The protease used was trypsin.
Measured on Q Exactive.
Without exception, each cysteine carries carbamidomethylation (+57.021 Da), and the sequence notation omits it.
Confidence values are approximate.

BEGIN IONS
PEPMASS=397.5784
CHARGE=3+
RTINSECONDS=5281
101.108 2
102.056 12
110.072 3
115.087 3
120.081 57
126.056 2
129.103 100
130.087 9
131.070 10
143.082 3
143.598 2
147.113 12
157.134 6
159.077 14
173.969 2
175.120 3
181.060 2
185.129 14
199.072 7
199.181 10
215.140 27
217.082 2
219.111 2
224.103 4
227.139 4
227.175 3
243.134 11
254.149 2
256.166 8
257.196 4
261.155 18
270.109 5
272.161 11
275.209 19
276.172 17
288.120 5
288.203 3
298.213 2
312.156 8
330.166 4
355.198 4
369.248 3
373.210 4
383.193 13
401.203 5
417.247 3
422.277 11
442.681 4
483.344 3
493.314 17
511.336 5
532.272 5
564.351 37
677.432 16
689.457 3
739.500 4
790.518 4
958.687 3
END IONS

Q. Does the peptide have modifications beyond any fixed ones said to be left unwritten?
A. No reportable modification.

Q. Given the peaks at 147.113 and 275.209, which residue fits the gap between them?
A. Gap 128.096: lysine (K), residue mass 128.095.

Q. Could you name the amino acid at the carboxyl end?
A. Lysine, written K.

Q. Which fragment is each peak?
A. 147.113 -> y1 +K, 275.209 -> y2 +K, 422.277 -> y3 +F, 493.314 -> y4 +A, 564.351 -> y5 +A, 677.432 -> y6 +L, 790.518 -> y7 +L, 243.134 -> b2 +LE, 330.166 -> b3 +S, 401.203 -> b4 +A, 129.103 -> y1-H2O, 130.087 -> y1-NH3, 257.196 -> y2-H2O, 312.156 -> b3-H2O, 383.193 -> b4-H2O, 215.140 -> a2, 373.210 -> a4, 115.087 -> int AA-CO, 143.082 -> int AA, 157.134 -> int AL-CO, 159.077 -> int SA, 185.129 -> int AL, 199.072 -> int ES-H2O, 199.181 -> int LL-CO, 217.082 -> int ES, 219.111 -> int AF, 227.175 -> int LL, 254.149 -> int SAL-H2O, 256.166 -> int LAA, 270.109 -> int ESA-H2O, 272.161 -> int SAL, 276.172 -> int FK, 288.120 -> int ESA, 298.213 -> int ALL, 369.248 -> int ALLA, 101.108 -> imm K, 102.056 -> imm E, 120.081 -> imm F

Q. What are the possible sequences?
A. LESALLAAFKK (0.99)

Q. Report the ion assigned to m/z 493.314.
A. The signal at m/z 493.314 is annotated y4: the last 4 residues (AFKK), charge 1+.